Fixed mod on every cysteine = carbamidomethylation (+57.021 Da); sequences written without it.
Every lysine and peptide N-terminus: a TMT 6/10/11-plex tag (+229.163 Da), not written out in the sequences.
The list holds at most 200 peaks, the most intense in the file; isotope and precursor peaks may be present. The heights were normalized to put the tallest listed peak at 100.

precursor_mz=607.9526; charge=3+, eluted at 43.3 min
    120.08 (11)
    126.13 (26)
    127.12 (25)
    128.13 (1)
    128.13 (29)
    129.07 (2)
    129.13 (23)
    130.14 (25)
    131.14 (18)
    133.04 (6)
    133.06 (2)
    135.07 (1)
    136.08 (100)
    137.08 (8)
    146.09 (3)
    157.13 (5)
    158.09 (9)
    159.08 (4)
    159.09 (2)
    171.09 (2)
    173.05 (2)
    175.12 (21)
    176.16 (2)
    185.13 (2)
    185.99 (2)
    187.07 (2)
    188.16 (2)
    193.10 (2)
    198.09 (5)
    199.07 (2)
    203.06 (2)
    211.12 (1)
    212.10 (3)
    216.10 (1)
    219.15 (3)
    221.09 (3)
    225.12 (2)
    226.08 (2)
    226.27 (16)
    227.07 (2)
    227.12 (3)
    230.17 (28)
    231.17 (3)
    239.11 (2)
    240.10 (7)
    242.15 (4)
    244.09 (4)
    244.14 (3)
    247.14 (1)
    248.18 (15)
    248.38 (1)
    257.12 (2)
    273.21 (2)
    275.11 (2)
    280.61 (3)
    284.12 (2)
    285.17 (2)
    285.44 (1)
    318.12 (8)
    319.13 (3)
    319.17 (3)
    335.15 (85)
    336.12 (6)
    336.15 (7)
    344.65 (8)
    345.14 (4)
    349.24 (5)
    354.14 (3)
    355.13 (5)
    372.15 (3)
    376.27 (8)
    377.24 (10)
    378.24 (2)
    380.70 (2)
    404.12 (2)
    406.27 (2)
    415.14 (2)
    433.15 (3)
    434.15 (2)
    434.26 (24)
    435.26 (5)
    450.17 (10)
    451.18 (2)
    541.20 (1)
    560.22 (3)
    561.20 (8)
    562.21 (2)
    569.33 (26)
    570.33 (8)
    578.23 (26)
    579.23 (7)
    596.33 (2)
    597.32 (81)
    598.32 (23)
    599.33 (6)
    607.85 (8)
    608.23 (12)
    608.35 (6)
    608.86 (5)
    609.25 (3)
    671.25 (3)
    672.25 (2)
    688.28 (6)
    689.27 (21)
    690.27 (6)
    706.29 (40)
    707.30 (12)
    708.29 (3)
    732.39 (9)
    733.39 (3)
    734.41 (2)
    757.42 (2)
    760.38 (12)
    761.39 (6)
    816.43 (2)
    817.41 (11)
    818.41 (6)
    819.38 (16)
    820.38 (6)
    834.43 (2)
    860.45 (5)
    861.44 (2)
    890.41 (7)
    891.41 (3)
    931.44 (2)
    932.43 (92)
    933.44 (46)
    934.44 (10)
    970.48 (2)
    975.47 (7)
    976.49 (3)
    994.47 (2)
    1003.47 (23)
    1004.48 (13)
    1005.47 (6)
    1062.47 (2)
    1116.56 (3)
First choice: FGYYGDALQQDCR, probability 0.99
Molecular formula: C77[13C]4H117N20[15N]O25S | Share of listed intensity explained: 83% | Backbone bonds with an ion: 12 of 12 | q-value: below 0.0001 | Precursor neutral mass: 1820.836 Da | Residues the ladder does not order: none
What each peak is:
175.12  y1
335.15  y2
450.17  y3
578.23  y4
706.29  y5
819.38  y6
890.41  y7
1062.47  y9
377.24  b1
434.26  b2
597.32  b3
760.38  b4
817.41  b5
932.43  b6
1003.47  b7
1116.56  b8
158.09  y1-NH3
318.12  y2-NH3
433.15  y3-NH3
560.22  y4-H2O
561.20  y4-NH3
280.61  y4-H2O²⁺
688.28  y5-H2O
689.27  y5-NH3
344.65  y5-H2O²⁺
345.14  y5-NH3²⁺
349.24  a1
406.27  a2
569.33  a3
732.39  a4
157.13  internal-AL-CO
159.08  internal-DA-CO
173.05  internal-GD
185.13  internal-AL
187.07  internal-DA
193.10  internal-GY-CO
216.10  internal-QD-CO
221.09  internal-GY
242.15  internal-LQ
244.09  internal-QD
257.12  internal-QQ
336.12  internal-YGD
372.15  internal-QQD
120.08  immonium F
133.04  immonium C(cam)
136.08  immonium Y
230.17  tag ion
126.13  tag reporter
127.12  tag reporter
128.13  tag reporter
128.13  tag reporter
129.13  tag reporter
130.14  tag reporter
131.14  tag reporter
137.08  immonium Y iso1
231.17  tag ion iso1
319.13  y2-NH3 iso1
336.15  y2 iso1
378.24  b1 iso1
435.26  b2 iso1
451.18  y3 iso1
570.33  a3 iso1
579.23  y4 iso1
598.32  b3 iso1
599.33  b3 iso2
690.27  y5-NH3 iso1
707.30  y5 iso1
708.29  y5 iso2
733.39  a4 iso1
761.39  b4 iso1
818.41  b5 iso1
820.38  y6 iso1
891.41  y7 iso1
933.44  b6 iso1
934.44  b6 iso2

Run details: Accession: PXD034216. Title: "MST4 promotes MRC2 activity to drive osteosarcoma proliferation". The sample was prepared from Homo sapiens. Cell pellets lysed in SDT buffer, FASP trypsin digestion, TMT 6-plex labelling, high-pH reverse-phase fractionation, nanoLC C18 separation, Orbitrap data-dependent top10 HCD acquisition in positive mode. The sample: strain: SaOS-2; material: osteosarcoma cells; tmt mix: MST4 overexpression and empty vector control, three replicates each. Digestion of the proteins employed trypsin. Measured on Orbitrap Fusion (HCD).